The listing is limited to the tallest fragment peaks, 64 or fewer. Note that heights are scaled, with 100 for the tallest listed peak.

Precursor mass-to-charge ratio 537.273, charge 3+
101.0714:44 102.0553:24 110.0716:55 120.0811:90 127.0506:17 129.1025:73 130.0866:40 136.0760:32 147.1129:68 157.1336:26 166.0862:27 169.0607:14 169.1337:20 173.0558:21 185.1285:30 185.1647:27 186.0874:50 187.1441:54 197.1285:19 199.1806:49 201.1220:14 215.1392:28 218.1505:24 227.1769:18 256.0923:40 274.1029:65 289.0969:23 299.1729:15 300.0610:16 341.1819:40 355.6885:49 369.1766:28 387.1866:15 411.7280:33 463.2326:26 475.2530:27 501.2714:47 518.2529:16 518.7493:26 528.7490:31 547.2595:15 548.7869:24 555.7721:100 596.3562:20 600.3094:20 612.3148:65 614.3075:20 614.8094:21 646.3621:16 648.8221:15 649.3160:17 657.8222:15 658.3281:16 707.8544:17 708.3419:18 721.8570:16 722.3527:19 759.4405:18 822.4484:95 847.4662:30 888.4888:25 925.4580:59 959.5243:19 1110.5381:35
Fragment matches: y1 = 147.1129, y2 = 218.1505, y5 = 596.3562, y7 = 822.4484, y7²⁺ = 411.7280, y8 = 925.4580, y8²⁺ = 463.2326, y10 = 1110.5381, y10²⁺ = 555.7721, y11²⁺ = 612.3148, b2 = 173.0558, b3 = 274.1029, b4 = 387.1866, y1-H2O = 129.1025, y1-NH3 = 130.0866, y2-NH3 = 201.1220, y9-H2O²⁺ = 518.2529, y9-NH3²⁺ = 518.7493, y10-NH3²⁺ = 547.2595, b3-H2O = 256.0923, b4-H2O = 369.1766, GQ internal = 186.0874, TL-CO internal = 187.1441, TL-H2O internal = 197.1285, LI-CO internal = 199.1806, TL internal = 215.1392, LI internal = 227.1769, GQC internal = 289.0969, IGQ internal = 299.1729, imm Q = 101.0714, imm E = 102.0553, imm H = 110.0716
What it could be:
#1 GDTLIGQCPEHLQAK: 0.99
Mods: none
Theoretical neutral mass: 1608.7930 Da
Share of listed intensity explained: 61%
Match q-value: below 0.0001
Source protein: Nesprin-1 (Syne1, Q6ZWR6)
Neutral mass: 1608.797 Da

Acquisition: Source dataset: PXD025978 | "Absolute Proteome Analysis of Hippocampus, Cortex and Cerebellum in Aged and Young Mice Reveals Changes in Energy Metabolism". Sample species: Mus musculus. For digestion, trypsin was used. Instrument: Q Exactive HF; fragmentation: HCD.